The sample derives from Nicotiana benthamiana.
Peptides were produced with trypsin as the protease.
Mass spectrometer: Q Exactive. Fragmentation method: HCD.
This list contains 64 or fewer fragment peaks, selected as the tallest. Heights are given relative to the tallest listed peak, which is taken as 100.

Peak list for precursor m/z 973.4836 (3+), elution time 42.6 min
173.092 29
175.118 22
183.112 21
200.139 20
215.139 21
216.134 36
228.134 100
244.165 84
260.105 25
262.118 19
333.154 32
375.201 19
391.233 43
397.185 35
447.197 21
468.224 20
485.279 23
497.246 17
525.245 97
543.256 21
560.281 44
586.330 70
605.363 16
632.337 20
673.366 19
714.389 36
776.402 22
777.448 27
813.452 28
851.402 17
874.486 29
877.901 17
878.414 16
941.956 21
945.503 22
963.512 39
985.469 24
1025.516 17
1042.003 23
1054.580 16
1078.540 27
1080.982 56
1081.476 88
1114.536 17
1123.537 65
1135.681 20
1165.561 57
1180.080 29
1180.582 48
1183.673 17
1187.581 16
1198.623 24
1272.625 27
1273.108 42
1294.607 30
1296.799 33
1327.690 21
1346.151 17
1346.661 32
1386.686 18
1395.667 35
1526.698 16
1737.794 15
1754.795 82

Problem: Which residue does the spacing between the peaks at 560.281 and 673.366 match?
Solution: Subtraction gives 113.085, which matches the residue mass of leucine or isoleucine (L/I) (113.084).

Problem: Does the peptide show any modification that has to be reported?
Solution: No.

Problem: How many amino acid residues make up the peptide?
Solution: Its length is 26 residues.

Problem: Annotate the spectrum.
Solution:
173.092,internal-TA
200.139,a2
215.139,internal-TL
216.134,internal-SK
228.134,b2
244.165,y2
262.118,internal-NF
333.154,internal-FGQ
375.201,b3
391.233,y3
447.197,internal-NFGQ
543.256,b5-NH3
560.281,b5
605.363,y5
673.366,b6
777.448,y7
877.901,y16 2+
941.956,y17 2+
945.503,y9-H2O
963.512,y9
985.469,y18 2+
1042.003,y19 2+
1078.540,y10
1114.536,y20-H2O 2+
1123.537,y20 2+
1165.561,y11
1180.080,y21 2+
1180.582,y21 2+ iso1
1272.625,y23 2+
1294.607,y12
1346.151,y24 2+
1346.661,y24 2+ iso1
1395.667,y13
1526.698,y14
1754.795,y16

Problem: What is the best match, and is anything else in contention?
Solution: INFGQIYLSKPMMTESDGETATLFPK
Assignment confidence: almost certain, 99%

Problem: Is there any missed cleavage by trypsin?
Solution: The peptide contains none.

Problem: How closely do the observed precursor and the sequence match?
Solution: Theoretical m/z 973.4820; mass error +1.6 ppm.